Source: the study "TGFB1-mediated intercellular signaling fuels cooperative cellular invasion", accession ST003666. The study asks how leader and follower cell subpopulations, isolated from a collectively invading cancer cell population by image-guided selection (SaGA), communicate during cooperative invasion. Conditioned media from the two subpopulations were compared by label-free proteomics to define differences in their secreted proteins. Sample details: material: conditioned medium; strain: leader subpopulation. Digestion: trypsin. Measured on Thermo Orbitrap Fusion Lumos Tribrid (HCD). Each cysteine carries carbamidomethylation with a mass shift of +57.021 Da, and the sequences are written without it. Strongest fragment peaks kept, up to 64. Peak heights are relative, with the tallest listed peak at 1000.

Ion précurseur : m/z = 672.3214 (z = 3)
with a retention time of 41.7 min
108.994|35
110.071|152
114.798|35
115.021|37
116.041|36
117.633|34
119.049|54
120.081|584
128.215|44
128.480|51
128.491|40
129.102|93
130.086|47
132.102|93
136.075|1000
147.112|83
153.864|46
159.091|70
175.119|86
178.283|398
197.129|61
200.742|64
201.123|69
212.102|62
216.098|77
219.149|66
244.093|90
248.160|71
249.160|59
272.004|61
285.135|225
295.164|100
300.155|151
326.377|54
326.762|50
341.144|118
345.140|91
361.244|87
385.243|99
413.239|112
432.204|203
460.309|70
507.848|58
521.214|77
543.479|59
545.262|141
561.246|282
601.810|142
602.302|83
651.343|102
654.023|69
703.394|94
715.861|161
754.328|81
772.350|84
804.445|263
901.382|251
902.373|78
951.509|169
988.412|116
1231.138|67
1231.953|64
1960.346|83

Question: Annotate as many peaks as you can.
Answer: 147.112 -> y1 +K | 248.160 -> y2 +T | 361.244 -> y3 +L | 460.309 -> y4 +V | 703.394 -> y6 +NE | 804.445 -> y7 +T | 951.509 -> y8 +F | 285.135 -> b2 +FH | 432.204 -> b3 +F | 561.246 -> b4 +E | 772.350 -> b6 +PN | 901.382 -> b7 +E | 129.102 -> y1-H2O | 130.086 -> y1-NH3 | 754.328 -> b6-H2O | 212.102 -> int. PN | 216.098 -> int. TN | 244.093 -> int. NE | 341.144 -> int. EPN | 345.140 -> int. TNE | 110.071 -> imm H | 120.081 -> imm F | 136.075 -> imm Y

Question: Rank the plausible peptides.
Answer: FHFEPNEYFTNEVLTK
Certainty: 0.99

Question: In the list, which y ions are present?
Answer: y1, y2, y3, y4, y6, y7 and y8.

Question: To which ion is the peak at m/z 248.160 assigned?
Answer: What appears at m/z 248.160 is y2, namely the last 2 residues (TK), charge 1+.

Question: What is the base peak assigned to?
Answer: m/z 136.075, ion imm Y, the immonium ion of tyrosine.